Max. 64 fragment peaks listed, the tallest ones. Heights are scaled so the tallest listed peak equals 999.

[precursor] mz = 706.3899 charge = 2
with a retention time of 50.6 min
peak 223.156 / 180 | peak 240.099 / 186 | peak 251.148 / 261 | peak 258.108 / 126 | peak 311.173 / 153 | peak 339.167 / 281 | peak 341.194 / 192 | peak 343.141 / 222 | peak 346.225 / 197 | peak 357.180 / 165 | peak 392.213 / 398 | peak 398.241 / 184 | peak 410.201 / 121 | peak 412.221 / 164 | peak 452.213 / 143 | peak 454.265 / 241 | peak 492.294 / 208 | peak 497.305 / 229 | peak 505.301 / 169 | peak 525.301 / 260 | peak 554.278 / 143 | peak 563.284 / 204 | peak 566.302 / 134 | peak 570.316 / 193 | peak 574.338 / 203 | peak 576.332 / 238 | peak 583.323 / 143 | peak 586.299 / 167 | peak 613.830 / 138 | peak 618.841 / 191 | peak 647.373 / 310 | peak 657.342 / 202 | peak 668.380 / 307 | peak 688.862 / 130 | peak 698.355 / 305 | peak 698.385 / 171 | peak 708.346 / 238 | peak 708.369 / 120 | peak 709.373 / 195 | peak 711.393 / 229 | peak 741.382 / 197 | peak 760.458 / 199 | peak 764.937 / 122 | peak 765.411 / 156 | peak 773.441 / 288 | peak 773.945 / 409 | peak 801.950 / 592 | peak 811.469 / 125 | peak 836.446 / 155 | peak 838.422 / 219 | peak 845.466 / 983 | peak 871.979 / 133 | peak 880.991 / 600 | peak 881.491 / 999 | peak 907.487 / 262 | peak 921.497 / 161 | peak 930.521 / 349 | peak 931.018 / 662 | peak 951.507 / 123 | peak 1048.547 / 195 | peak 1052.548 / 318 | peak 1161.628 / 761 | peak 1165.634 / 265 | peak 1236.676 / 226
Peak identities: y4 = 392.21, y5 +I = 505.30, y6 +A = 576.33, y7 +A = 647.37, y8 +L = 760.46, y10 +QC[Carbamidomethyl] = 1048.55, y11 +L = 1161.63, b2 +HI = 251.15, b4 +LQ = 492.29, b6 +C[Carbamidomethyl]L = 765.41, b7 +A = 836.45, b8 +A = 907.49, b3-H2O = 346.23, a2 = 223.16
Peptide candidates:
1. HILQC[Carbamidomethyl]LAAISGTK - very strong
Mods: carbamidomethylation on C5
Formula: C61H106N18O18S
Theoretical neutral mass: 1410.7653 Da
Matched intensity: 22%
Bonds covered: 8 of 12
Order taken from the database: H1-I2, S10-K13

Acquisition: Biological source: Adineta vaga. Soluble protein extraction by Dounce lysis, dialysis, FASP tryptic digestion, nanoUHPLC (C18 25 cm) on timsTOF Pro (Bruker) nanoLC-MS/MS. Recorded for this sample: material: whole animal soluble protein extract. Proteins were proteolysed with trypsin. Which instrument? timsTOF Pro.